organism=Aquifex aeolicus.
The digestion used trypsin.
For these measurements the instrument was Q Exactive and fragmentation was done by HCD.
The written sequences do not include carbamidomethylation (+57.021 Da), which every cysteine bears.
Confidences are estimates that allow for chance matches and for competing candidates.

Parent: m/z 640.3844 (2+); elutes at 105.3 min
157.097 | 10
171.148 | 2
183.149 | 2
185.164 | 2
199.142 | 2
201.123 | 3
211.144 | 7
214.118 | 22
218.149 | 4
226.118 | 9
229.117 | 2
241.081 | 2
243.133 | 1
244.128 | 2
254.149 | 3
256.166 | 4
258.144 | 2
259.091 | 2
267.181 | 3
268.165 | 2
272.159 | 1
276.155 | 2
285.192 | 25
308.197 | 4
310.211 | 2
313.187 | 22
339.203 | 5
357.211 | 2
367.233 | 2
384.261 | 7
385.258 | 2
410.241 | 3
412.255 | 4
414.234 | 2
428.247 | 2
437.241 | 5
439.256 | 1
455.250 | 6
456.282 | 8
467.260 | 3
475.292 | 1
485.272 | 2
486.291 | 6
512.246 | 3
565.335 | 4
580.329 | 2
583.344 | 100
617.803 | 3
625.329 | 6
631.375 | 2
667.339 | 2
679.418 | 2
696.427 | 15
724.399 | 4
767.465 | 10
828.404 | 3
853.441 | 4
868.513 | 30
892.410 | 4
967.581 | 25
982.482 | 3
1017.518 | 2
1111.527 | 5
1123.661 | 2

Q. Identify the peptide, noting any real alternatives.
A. GVGVVTAIPPIEK
Probability: 99%

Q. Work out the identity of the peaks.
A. 157.097 (b2); 171.148 (int(VV-CO)); 183.149 (int(IP-CO)); 199.142 (int(VV)); 201.123 (int(VT)); 211.144 (int(IP)); 214.118 (b3); 243.133 (int(IE)); 254.149 (int(VTA-H2O)); 256.166 (int(VGV)); 258.144 (y2-H2O); 272.159 (int(VTA)); 276.155 (y2); 285.192 (a4); 308.197 (int(IPP)); 313.187 (b4); 357.211 (int(GVVT)); 384.261 (a5); 412.255 (b5); 437.241 (int(PPIE)); 475.292 (y9-H2O 2+); 486.291 (y4); 565.335 (y5-H2O); 583.344 (y5); 631.375 (precursor-H2O 2+); 679.418 (b8-H2O); 696.427 (y6); 767.465 (y7); 868.513 (y8); 967.581 (y9); 1123.661 (y11)